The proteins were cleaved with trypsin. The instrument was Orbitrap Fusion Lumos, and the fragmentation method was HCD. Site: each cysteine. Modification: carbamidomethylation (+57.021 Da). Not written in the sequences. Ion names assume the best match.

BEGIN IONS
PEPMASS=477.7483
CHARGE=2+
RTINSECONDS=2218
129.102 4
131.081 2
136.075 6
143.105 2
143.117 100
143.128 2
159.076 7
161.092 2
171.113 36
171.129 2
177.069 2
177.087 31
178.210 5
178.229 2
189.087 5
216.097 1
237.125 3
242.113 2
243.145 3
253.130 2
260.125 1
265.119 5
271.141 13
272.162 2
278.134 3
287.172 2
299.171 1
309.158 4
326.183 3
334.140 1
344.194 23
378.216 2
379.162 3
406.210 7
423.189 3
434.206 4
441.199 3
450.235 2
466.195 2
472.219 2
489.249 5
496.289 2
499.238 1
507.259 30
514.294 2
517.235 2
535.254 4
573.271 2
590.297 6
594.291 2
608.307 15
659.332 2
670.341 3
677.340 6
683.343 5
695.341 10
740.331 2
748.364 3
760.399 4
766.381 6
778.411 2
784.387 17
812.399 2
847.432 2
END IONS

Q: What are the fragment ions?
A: {"136.075": "imm(Y)", "143.117": "a2", "159.076": "y2-H2O", "161.092": "int. TS-CO", "171.113": "b2", "177.087": "y2", "189.087": "int. TS", "237.125": "int. YT-CO", "260.125": "y3-H2O", "265.119": "int. YT", "272.162": "b3", "278.134": "y3", "326.183": "int. TK[GG]-H2O", "344.194": "int. TK[GG]", "378.216": "int. K[GG]Y-CO", "406.210": "int. K[GG]Y", "423.189": "y4-H2O", "441.199": "y4", "489.249": "int. TK[GG]Y-H2O", "496.289": "b4-H2O", "507.259": "int. TK[GG]Y", "514.294": "b4", "594.291": "int. K[GG]YTS", "608.307": "int. TK[GG]YT", "683.343": "y5", "760.399": "b6-H2O", "766.381": "y6-H2O", "778.411": "b6", "784.387": "y6", "847.432": "b7-H2O"}

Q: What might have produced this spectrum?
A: AVTK[GG]YTSA
Confidence: 99%

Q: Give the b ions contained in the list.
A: b2, b3, b4 and b6.

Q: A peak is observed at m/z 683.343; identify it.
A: m/z 683.343 corresponds to y5, i.e. the last 5 residues (KYTSA), charge 1+.

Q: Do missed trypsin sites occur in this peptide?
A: No missed cleavages.